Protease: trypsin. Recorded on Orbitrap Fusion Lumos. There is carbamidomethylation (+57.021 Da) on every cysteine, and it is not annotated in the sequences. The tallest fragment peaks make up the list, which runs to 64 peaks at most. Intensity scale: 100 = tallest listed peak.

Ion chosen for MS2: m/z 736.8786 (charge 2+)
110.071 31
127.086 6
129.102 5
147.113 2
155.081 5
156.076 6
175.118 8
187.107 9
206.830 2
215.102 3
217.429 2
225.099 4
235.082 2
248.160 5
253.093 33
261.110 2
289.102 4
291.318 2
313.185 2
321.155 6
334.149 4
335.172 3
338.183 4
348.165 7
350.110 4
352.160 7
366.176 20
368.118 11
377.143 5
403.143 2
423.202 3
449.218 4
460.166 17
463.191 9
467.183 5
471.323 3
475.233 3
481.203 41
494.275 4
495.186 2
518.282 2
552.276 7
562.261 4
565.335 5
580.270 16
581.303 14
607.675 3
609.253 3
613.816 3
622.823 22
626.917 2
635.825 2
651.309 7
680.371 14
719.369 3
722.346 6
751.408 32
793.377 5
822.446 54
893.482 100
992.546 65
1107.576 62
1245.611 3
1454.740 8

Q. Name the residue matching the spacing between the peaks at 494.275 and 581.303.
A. The spacing of 87.028 matches serine (S), whose residue mass is 87.032.

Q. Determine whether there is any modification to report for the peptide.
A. None.

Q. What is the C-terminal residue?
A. The residue is arginine (R).

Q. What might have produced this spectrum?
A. LDHDVAAAVSGVYR
Probability: 0.99
Could also be: none

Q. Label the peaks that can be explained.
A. 175.118 (y1), 338.183 (y2), 494.275 (y4), 581.303 (y5), 680.371 (y6), 751.408 (y7), 822.446 (y8), 893.482 (y9), 992.546 (y10), 1107.576 (y11), 622.823 (y12^2+), 366.176 (b3), 481.203 (b4), 580.270 (b5), 651.309 (b6), 722.346 (b7), 793.377 (b8), 321.155 (y2-NH3), 613.816 (y12-H2O^2+), 348.165 (b3-H2O), 463.191 (b4-H2O), 562.261 (b5-H2O), 552.276 (a5), 187.107 (internal-VS), 215.102 (internal-DV), 225.099 (internal-DH-CO), 253.093 (internal-DH), 313.185 (internal-VAAA), 352.160 (internal-HDV), 368.118 (internal-DHD), 110.071 (immonium H)